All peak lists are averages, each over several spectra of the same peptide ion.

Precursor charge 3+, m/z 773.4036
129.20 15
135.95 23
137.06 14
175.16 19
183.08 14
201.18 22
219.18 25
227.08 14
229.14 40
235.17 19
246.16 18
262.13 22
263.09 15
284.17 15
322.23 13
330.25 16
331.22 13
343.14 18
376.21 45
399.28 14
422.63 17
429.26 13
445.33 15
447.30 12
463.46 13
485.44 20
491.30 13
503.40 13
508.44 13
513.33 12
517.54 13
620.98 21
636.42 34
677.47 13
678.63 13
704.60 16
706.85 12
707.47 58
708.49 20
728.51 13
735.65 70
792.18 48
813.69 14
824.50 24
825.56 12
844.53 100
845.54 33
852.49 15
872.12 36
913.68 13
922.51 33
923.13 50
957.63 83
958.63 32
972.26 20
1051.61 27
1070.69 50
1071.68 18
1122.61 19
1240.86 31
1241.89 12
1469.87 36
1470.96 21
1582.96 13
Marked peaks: y1 at 175.16, y2 at 322.23, y5 at 636.42, y6 at 707.47, y7 at 844.53, y8 at 957.63, y9 at 1070.69, y11 at 1240.86, y11^2+ at 620.98, y13^2+ at 706.85, y14 at 1469.87, y14^2+ at 735.65, y15 at 1582.96, y15^2+ at 792.18, y16^2+ at 872.12, y17^2+ at 922.51, y18^2+ at 972.26, b2 at 229.14, b3 at 376.21, y17-H2O^2+ at 913.68, a2 at 201.18, y6 iso1 at 708.49, y7 iso1 at 845.54, y8 iso1 at 958.63, y9 iso1 at 1071.68, y11 iso1 at 1241.89, y14 iso1 at 1470.96
Peptide call: IDFVTC[Carbamidomethyl]LGGDGLILHASNLFR 99%
Mods: carbamidomethylation on C6
Molecular formula: C104H164N28O30S
Theoretical neutral mass: 2317.1889 Da
Order taken from the database: I1-D2, G9-D10, G11-L12, S17-L19

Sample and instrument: The biological source of the sample is Zea mays. Fragmented by HCD. Fragments were measured at unit resolution, so match them within 0.5 m/z.